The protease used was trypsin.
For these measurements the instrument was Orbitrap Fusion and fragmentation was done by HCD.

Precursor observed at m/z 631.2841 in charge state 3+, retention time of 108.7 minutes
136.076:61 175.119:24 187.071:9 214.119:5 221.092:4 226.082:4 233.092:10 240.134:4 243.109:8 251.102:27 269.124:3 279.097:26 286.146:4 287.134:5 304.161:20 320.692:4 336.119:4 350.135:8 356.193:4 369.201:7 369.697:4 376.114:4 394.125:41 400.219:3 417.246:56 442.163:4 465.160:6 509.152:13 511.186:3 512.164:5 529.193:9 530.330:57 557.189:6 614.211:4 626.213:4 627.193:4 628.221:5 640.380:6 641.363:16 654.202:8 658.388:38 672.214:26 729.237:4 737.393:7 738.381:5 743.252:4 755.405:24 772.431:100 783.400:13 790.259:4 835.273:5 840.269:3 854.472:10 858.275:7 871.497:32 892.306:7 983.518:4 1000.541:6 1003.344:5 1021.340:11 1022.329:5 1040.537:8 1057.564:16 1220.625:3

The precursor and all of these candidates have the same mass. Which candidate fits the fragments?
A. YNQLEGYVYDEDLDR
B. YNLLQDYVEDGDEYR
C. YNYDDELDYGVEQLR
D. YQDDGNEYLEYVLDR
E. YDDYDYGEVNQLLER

E - YDDYDYGEVNQLLER. How many b and y ions match? 1 for A, 1 for B, 1 for C, 1 for D and 17 for E.

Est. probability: 0.99
Fragment matches: 175.119 (y1 +R); 304.161 (y2 +E); 417.246 (y3 +L); 530.330 (y4 +L); 658.388 (y5 +Q); 772.431 (y6 +N); 871.497 (y7 +V); 1000.541 (y8 +E); 1057.564 (y9 +G); 1220.625 (y10 +Y); 279.097 (b2 +YD); 394.125 (b3 +D); 557.189 (b4 +Y); 672.214 (b5 +D); 835.273 (b6 +Y); 892.306 (b7 +G); 1021.340 (b8 +E); 287.134 (y2-17); 400.219 (y3-17); 640.380 (y5-18); 641.363 (y5-17); 320.692 (y5-18^2+); 755.405 (y6-17); 854.472 (y7-17); 983.518 (y8-17); 1040.537 (y9-17); 376.114 (b3-18); 654.202 (b5-18); 251.102 (a2); 529.193 (a4); 187.071 (internal GE); 214.119 (internal VN); 221.092 (internal YG); 243.109 (internal NQ); 336.119 (internal DYG); 350.135 (internal YGE); 356.193 (internal NQL); 442.163 (internal YDY); 465.160 (internal DYGE); 509.152 (internal DDYD); 136.076 (imm Y)